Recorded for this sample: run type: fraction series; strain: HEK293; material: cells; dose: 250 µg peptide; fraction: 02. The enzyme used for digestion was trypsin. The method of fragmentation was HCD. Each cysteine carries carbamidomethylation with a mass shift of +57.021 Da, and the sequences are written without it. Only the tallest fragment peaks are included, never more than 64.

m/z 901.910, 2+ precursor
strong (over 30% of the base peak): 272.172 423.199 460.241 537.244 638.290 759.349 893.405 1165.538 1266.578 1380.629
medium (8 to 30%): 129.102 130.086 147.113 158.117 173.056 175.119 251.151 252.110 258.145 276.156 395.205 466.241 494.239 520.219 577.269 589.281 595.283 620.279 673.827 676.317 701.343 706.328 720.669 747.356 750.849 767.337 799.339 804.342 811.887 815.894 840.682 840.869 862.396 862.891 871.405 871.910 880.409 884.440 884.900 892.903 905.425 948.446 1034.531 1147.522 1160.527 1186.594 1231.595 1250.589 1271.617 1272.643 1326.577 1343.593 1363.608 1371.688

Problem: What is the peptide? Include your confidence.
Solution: (+43.01)-ELHNTPYGTASEPSEK
Certainty: very strong, 99%

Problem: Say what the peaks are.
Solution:
m/z 1165.538: y11
m/z 460.241: y4
m/z 638.290: b5
m/z 423.199: b3
m/z 759.349: y14^2+
m/z 893.405: precursor-NH3^2+
m/z 537.244: b4
m/z 1380.629: y13
m/z 1266.578: y12
m/z 129.102: y1-H2O
m/z 147.113: y1
m/z 815.894: y15^2+
m/z 905.425: y9
m/z 676.317: y6
m/z 130.086: y1-NH3
m/z 892.903: precursor-H2O^2+
m/z 1326.577: b12-NH3
m/z 747.356: y7
m/z 1147.522: y11-H2O
m/z 252.110: int. HN
m/z 395.205: a3
m/z 466.241: int. LHNT
m/z 258.145: a2
m/z 251.151: int. LH
m/z 173.056: b1
m/z 1343.593: b12
m/z 1363.608: y13-NH3
m/z 520.219: b4-NH3
m/z 589.281: y5
m/z 276.156: y2
m/z 620.279: b5-H2O

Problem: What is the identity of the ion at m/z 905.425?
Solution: The identity of the m/z 905.425 peak is y9: the last 9 residues (GTASEPSEK), charge 1+.